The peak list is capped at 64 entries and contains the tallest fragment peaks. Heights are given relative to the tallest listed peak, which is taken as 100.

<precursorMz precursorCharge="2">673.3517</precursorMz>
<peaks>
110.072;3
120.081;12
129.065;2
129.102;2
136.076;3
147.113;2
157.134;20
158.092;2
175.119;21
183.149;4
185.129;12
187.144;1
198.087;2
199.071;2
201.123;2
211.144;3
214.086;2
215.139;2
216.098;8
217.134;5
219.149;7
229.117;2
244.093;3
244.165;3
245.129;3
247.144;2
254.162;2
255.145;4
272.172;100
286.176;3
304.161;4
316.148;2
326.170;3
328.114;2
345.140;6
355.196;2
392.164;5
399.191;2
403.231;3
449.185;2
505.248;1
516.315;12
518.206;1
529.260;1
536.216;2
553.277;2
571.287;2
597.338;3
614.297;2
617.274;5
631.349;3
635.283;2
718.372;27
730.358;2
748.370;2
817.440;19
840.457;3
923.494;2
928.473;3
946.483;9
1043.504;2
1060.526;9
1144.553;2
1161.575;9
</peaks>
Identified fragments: 175.12 (y1 +R), 304.16 (y2 +E), 403.23 (y3 +V), 516.32 (y4 +L), 718.37 (y6 +SD), 817.44 (y7 +V), 946.48 (y8 +E), 1060.53 (y9 +N), 1161.58 (y10 +T), 185.13 (b2 +AL), 286.18 (b3 +T), 529.26 (b5 +NE), 158.09 (y1-NH3), 928.47 (y8-H2O), 1043.50 (y9-NH3), 1144.55 (y10-NH3), 157.13 (a2), 187.14 (int(LT-CO)), 198.09 (int(TN-H2O)), 201.12 (int(EV-CO)), 215.14 (int(LT)), 216.10 (int(TN)), 229.12 (int(EV)), 244.09 (int(NE)), 316.15 (int(EVS)), 345.14 (int(TNE))
Shortlist:
1) ALTNEVSDLVER, firm, 99%
Modified residues: none | Chemical formula: C56H96N16O22 | Theoretical neutral mass: 1344.6885 Da | Mass error: +0.3 ppm | Matched intensity: 47% | Bond coverage: 9 of 11 | Residues the ladder does not order: A1-L2, S7-D8

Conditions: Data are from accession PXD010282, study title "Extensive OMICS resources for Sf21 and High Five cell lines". Species listed for the study: Spodoptera frugiperda and Trichoplusia ni. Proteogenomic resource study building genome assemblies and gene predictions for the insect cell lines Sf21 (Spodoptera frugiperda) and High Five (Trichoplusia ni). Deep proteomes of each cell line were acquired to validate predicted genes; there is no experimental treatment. Conditions of this sample: strain: Sf21; material: cells; extract: tryptic peptides, high pH reversed-phase prefractionated; method: MaxQuant Andromeda peak list, HCD FTMS. Enzyme: trypsin. The peak lists were processed by MaxQuant, which moves fragments of known charge to their 1+ m/z.